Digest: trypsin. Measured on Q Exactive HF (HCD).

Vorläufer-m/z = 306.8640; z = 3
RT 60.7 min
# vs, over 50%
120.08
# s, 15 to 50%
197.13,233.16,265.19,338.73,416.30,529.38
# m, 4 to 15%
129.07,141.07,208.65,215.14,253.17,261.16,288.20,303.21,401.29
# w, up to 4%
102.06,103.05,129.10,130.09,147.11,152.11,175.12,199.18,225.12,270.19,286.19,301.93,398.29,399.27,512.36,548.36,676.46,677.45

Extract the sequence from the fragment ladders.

The 3+ precursor ion, m/z 306.8640, has neutral mass 917.570 Da.

y series, read from the C-terminus, beginning at water plus a proton (19.018):
y1 147.11: +128.09 = K
y2 303.21: +156.10 = R
y3 416.30: +113.09 = L/I
y4 529.38: +113.08 = L/I
y5 676.46: +147.08 = F
Subtract the last y ion from the whole peptide (MH+): 242.12 = a gap that fits E + L/I, or N + Q (order open)

From these steps alone: [gap 242.12]FLLRK. Read L as L or I.

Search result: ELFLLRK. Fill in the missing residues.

242.12 = EL (calculated 242.127)
Whole peptide: calculated 917.570 Da, measured 917.570.

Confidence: 99%
Peak identities: 102.06 is a1; 120.08 is imm F; 129.10 is y1-H2O; 130.09 is y1-NH3; 147.11 is y1; 152.11 is y2++; 208.65 is y3++; 215.14 is a2; 225.12 is b2-H2O; 233.16 is int LF-CO; 261.16 is int LF; 265.19 is y4++; 270.19 is int LR; 286.19 is y2-NH3; 303.21 is y2; 338.73 is y5++; 398.29 is y3-H2O; 399.27 is y3-NH3; 416.30 is y3; 512.36 is y4-NH3; 529.38 is y4; 676.46 is y5